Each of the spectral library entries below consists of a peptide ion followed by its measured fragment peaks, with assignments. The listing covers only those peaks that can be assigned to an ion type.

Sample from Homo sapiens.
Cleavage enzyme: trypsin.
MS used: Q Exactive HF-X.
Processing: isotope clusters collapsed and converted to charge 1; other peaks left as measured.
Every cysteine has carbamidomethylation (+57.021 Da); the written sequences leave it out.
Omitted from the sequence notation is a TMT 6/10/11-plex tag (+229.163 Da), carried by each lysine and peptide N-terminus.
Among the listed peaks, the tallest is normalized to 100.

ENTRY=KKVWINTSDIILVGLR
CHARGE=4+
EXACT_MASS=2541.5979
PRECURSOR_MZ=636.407
Ion m/z | intensity (%) | annotation
:--- | :--- | :---
143.1183 | 2 | internal-GL-CO
158.0929 | 6 | y1-NH3
159.0922 | 2 | immonium W
171.1133 | 2 | internal-GL
175.1195 | 17 | y1
199.1811 | 3 | internal-II-CO
227.1761 | 3 | internal-II
230.1710 | 15 | cleaved tag
328.1989 | 5 | y3-NH3
345.2256 | 9 | y3
427.2675 | 3 | y4-NH3
444.2943 | 17 | y4
557.3788 | 27 | y5
670.4631 | 17 | y6
783.5474 | 6 | y7
898.5750 | 5 | y8
916.6935 | 2 | a2
944.6896 | 2 | b2
985.6075 | 4 | y9
1015.7626 | 8 | a3
1043.7576 | 12 | b3
1086.6548 | 2 | y10
1200.6992 | 2 | y11
1201.8424 | 17 | a4
1229.8376 | 27 | b4
1314.9268 | 9 | a5
1342.9229 | 16 | b5
1428.9708 | 4 | a6
1456.9648 | 28 | b6
1530.0190 | 6 | a7
1540.0018 | 4 | b7-H2O
1558.0138 | 5 | b7
1627.0342 | 3 | b8-H2O
1645.0479 | 5 | b8
1742.0566 | 10 | b9-H2O
1760.0735 | 100 | b9
1845.1617 | 3 | a10
1873.1580 | 5 | b10
Reliability: 0.99